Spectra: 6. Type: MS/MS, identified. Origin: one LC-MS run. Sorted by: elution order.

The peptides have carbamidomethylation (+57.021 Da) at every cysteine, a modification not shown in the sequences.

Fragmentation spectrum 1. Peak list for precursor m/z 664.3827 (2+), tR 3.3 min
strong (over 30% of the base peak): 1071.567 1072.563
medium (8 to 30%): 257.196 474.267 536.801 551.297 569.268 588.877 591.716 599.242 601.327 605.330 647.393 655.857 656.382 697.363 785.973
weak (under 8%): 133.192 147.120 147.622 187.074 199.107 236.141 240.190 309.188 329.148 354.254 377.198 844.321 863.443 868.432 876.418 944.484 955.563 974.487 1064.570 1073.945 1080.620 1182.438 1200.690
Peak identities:
* 377.198 = y3 +ETK
* 1071.567 = y10
* 257.196 = b2 +KK
* 354.254 = b3 +P
* 1080.620 = b10
* 655.857 = p-NH3 2+
Ranking:
- KKPVSDAKPETK (90%)

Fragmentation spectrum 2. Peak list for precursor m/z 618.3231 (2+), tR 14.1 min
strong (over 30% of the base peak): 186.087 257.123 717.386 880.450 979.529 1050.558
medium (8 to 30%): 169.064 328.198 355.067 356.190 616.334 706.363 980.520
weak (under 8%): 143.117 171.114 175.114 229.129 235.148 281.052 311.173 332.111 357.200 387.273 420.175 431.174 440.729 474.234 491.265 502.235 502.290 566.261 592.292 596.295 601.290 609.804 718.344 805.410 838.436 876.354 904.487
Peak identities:
* 387.273 = y3 +VIR
* 502.290 = y4 +D
* 616.334 = y5 +N
* 717.386 = y6 +T
* 880.450 = y7 +Y
* 440.729 = y7 2+
* 979.529 = y8 +V
* 1050.558 = y9 +A
* 186.087 = b2 +GQ
* 257.123 = b3 +A
* 356.190 = b4 +V
* 169.064 = b2-NH3
* 502.235 = b5-NH3
* 229.129 = a3
* 328.198 = a4
* 609.804 = p-NH3 2+
* 143.117 = int AV-CO
* 171.114 = int AV
Ranking:
- GQAVYTNDVIR (99%)

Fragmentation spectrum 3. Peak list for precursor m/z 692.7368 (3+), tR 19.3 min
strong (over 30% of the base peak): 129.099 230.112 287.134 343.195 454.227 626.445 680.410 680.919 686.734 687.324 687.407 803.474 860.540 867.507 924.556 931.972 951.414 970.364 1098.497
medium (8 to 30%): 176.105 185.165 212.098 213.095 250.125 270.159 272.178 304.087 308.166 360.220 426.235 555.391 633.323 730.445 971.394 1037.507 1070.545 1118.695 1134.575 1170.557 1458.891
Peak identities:
* 626.445 = y5
* 860.540 = y7 +PH
* 680.410 = y11 2+
* 1458.891 = y12 +V
* 803.474 = y13 2+ +F
* 867.507 = y14 2+ +Q
* 230.112 = b2 +QT
* 343.195 = b3 +I
* 454.227 = b4-NH3
* 1070.545 = b9-H2O
* 686.734 = p-H2O 3+
Ranking:
- QTIQFVLEEKPHPLLKR (90%)

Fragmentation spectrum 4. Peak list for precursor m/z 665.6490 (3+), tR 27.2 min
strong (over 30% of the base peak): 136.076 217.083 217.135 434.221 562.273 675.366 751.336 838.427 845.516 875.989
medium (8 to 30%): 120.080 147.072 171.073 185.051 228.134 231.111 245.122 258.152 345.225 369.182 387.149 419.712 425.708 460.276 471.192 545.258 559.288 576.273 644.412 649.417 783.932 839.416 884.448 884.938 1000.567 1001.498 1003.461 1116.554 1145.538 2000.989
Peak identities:
* 434.221 = y3 +CVR
* 562.273 = y4 +Q
* 675.366 = y5 +L
* 838.427 = y6 +Y
* 419.712 = y6 2+
* 1001.498 = y7 +Y
* 1145.538 = y9 +GS
* 751.336 = b7
* 545.258 = y4-NH3
* 369.182 = b4-NH3
* 471.192 = int GSYY
* 136.076 = Imm-Y
Ranking:
- QGTVYSDVGSYYLQCVR (90%)

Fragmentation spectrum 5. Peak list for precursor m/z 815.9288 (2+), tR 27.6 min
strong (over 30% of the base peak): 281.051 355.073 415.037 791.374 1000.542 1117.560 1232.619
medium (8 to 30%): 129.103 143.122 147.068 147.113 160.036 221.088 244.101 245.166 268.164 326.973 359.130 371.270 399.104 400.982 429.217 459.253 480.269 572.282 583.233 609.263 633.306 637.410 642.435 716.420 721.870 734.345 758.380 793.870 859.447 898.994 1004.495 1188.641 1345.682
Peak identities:
* 147.113 = y1 +K
* 633.306 = y5
* 791.374 = y7 +AS
* 1004.495 = y9 +NV
* 1117.560 = y10 +L
* 1232.619 = y11 +D
* 1345.682 = y12 +L
* 129.103 = y1-H2O
* 268.164 = b3-H2O
Ranking:
- ATLLDLNVASEDEIK (99%)

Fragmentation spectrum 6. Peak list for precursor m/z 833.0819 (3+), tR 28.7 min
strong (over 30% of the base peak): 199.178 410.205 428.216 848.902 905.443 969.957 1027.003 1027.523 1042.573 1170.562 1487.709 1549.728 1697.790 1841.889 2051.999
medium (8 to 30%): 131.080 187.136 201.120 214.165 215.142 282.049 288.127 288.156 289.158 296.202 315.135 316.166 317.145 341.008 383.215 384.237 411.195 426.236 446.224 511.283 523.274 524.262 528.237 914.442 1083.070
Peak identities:
* 289.158 = y2 +NR
* 1549.728 = y14
* 848.902 = y15 2+ +F
* 905.443 = y16 2+ +I
* 969.957 = y17 2+ +E
* 2051.999 = y18 +L
* 446.224 = b5
* 315.135 = b4-H2O
* 428.216 = b5-H2O
* 131.080 = a2
* 288.156 = int SSL
* 317.145 = int SQT
Ranking:
- SASSLLEIFSQGNSSQTSLRDNR (90%)

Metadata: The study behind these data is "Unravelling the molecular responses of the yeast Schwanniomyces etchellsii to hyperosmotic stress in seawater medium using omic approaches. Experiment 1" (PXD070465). Cells lysed, protein cleaned on 1D SDS-PAGE gel, trypsin digestion; nanoLC C18, 45 min gradient, TripleTOF 6600plus in SWATH mode, spectral library from gel slices. Recorded for this sample: organism: Schwanniomyces etchellsii; strain: CECT 11406; material: yeast cells. The protease used was trypsin. Instrument = TripleTOF 6600+.